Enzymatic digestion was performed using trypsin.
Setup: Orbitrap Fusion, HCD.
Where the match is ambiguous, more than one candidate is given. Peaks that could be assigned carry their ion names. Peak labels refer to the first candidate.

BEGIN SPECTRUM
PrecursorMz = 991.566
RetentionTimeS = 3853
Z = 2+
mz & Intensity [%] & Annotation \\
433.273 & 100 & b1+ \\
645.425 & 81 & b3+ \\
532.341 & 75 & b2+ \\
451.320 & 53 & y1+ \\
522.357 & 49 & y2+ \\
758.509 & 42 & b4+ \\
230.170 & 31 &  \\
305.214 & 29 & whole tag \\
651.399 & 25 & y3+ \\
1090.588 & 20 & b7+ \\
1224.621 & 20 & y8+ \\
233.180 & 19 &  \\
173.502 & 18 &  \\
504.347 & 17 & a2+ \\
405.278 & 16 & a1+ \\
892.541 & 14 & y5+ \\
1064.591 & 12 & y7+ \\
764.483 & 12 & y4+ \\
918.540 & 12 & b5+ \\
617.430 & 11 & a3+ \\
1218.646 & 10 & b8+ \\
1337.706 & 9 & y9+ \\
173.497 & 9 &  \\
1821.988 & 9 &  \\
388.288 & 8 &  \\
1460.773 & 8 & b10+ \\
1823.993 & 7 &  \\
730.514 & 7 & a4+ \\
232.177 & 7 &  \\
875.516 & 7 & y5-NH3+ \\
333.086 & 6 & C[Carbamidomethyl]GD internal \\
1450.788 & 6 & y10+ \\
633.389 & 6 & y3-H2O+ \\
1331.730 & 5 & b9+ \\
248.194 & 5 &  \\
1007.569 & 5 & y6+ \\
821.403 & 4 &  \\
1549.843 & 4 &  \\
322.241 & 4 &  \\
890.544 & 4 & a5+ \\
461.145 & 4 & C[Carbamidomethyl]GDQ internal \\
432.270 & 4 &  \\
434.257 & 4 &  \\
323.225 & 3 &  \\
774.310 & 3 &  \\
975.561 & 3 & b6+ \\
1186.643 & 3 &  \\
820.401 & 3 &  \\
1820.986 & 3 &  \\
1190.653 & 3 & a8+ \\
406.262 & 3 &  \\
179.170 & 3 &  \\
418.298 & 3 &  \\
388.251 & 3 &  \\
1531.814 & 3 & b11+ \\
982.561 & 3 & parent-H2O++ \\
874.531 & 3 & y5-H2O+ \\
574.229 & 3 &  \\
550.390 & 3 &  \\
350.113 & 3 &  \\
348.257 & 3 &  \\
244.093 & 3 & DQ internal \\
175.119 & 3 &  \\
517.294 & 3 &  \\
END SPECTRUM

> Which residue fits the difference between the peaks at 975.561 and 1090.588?
A gap of 115.027 fits aspartate (D), residue mass 115.027.

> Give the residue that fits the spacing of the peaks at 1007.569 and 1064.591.
The interval measures 57.022 and matches glycine (G), residue mass 57.021.

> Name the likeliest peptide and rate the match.
* [TMTpro]-QVLIC[Carbamidomethyl]GDQLEAK[TMTpro]: 0.99

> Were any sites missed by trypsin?
Missed cleavages: none.